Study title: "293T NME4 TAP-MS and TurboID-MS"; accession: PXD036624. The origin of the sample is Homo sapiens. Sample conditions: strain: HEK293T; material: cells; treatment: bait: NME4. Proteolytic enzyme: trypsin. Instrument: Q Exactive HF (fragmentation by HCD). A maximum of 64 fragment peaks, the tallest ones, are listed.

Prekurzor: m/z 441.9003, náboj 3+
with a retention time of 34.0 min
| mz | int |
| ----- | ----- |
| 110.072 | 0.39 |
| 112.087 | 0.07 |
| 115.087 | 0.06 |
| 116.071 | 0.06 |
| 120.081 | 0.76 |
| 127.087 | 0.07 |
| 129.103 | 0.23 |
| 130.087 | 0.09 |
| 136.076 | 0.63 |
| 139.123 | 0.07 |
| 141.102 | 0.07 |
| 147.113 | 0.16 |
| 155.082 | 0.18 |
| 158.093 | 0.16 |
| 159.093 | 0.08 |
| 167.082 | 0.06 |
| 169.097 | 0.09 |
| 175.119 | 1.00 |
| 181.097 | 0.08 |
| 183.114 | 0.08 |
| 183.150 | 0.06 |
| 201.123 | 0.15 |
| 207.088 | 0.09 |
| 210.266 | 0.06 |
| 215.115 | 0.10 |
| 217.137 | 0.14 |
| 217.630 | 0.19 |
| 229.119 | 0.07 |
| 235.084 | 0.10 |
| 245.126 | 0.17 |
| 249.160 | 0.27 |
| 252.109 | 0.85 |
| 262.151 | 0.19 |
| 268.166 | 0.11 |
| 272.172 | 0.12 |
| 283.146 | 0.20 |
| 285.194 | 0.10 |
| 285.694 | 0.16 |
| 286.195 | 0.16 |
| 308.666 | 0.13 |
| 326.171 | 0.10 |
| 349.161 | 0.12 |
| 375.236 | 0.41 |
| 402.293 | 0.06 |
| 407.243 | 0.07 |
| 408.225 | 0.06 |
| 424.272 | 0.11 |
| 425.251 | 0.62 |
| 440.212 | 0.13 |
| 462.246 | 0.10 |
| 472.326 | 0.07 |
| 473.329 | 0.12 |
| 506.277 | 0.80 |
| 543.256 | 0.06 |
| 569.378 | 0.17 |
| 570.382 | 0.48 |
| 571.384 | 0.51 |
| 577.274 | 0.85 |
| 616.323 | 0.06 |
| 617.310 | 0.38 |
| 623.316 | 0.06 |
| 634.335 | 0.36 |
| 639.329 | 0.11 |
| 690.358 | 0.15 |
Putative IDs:
1) HNPLDIQMLSR (firm)
Modified residues: none
Molecular formula: C56H94N18O17S
Theoretical neutral mass: 1322.6765 Da
Intensity explained: 49%
Cleavages seen: 9 of 10
Protein match: DNA polymerase subunit gamma-1 (POLG, P54098)
Location: 71-81
Neutral mass: 1322.679 Da
Residues whose order the peaks leave open: H1-N2
Assignments: 110.07 = imm. H | 112.09 = imm. R-NH3 | 158.09 = y1-NH3 | 175.12 = y1 | 183.11 = int(LS-H2O) | 201.12 = int(LS) | 229.12 = int(LD) | 235.08 = b2-NH3 | 245.13 = y2-NH3 | 252.11 = b2 | 262.15 = y2 | 308.67 = y5-H2O++ | 326.17 = int(PLD) | 349.16 = b3 | 375.24 = y3 | 440.21 = int(NPLD) | 462.25 = b4 | 506.28 = y4 | 577.27 = b5 | 616.32 = y5-H2O | 617.31 = y5-NH3 | 634.34 = y5 | 690.36 = b6